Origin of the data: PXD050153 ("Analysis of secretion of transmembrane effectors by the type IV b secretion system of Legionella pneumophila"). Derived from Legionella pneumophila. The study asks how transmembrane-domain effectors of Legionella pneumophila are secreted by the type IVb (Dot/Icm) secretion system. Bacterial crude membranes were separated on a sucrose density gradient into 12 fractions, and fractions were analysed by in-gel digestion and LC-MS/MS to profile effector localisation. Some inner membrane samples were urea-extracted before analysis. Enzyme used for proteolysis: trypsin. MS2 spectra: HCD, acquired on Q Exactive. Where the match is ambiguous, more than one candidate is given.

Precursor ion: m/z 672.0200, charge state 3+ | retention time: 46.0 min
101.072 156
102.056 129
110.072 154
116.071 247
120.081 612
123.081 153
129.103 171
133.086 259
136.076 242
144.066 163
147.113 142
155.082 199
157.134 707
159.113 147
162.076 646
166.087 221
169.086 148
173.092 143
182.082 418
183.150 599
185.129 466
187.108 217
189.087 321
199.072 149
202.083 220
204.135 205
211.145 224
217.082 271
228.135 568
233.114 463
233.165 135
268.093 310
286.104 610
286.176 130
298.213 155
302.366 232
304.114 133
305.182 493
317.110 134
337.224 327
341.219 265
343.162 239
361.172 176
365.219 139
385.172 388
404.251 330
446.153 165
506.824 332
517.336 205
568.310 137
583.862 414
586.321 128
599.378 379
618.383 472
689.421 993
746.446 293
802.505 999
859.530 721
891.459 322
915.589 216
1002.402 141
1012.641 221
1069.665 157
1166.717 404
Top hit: DTSVNSDEPGPILATIVTGK
P(correct): 99%
Calculated monoisotopic mass: 2013.0266 Da
Bond coverage: 14 of 19
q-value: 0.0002
Cleavage: one end was not made by the enzyme
Order not fixed by the main ion series: D1-T2, V4-E8
Marked peaks:
802.51  y8+
689.42  y7+
286.10  b3-H2O+
305.18  y3+
618.38  y6+
583.86  y12++
1166.72  y12+
385.17  b4-H2O+
506.82  y10++
404.25  y4+
189.09  a2+
217.08  b2+
1012.64  y10+
187.11  y2-NH3+
915.59  y9+
204.14  y2+
517.34  y5+
129.10  y1-H2O+
446.15  int NSDE
1069.67  y11+
298.21  int ILA
199.07  b2-H2O+
147.11  y1+
1002.40  b10+
365.22  int PGPI
317.11  int NSD
304.11  b3+
286.18  int LAT
102.06  imm. E